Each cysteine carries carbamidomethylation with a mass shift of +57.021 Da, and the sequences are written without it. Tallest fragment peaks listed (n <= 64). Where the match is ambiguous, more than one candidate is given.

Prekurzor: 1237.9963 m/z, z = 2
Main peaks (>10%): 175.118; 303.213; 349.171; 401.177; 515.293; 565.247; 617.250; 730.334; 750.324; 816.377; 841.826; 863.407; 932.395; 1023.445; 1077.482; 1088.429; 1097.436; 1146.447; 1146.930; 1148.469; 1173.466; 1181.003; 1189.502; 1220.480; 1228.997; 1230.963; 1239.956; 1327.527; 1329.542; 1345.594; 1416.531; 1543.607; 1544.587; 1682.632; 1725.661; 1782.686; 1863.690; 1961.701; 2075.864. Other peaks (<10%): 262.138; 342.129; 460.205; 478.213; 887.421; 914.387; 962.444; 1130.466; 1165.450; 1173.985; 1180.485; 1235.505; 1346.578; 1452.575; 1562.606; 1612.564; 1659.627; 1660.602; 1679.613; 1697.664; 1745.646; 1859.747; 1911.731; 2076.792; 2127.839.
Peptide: ERDSELSDTDSGCCLGQSESDK
Confidence: high
Modified residues: only the fixed ones; Monoisotopic mass: 2473.9809 Da; From protein: E3 ubiquitin-protein ligase UHRF1 (UHRF1, Q96T88); Protein positions: 85-106; Species: Homo sapiens; Neutral mass: 2473.978 Da; Residues whose order the peaks leave open: R2-D3, S4-E5, S7-D8, T9-D10, G12-C13, D21-K22
Fragment assignments:
y2+: 262.138
y3+: 349.171
b3+: 401.177
y4-H2O+: 460.205
y4+: 478.213
y5+: 565.247
b5+: 617.250
b6+: 730.334
y7+: 750.324
y8+: 863.407
b8-H2O+: 914.387
b8+: 932.395
y9+: 1023.445
b10-H2O+: 1130.466
b10+: 1148.469
y10-H2O+: 1165.450
y21++: 1173.466
parent-H2O++: 1228.997
b11+: 1235.505
y12+: 1327.527
y14+: 1543.607
b14+: 1612.564
a15+: 1697.664
b15+: 1725.661
y16+: 1745.646
b16+: 1782.686

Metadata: Sample organism: Homo sapiens. The protein sample was treated with trypsin for digestion. Fragment ions were generated by HCD.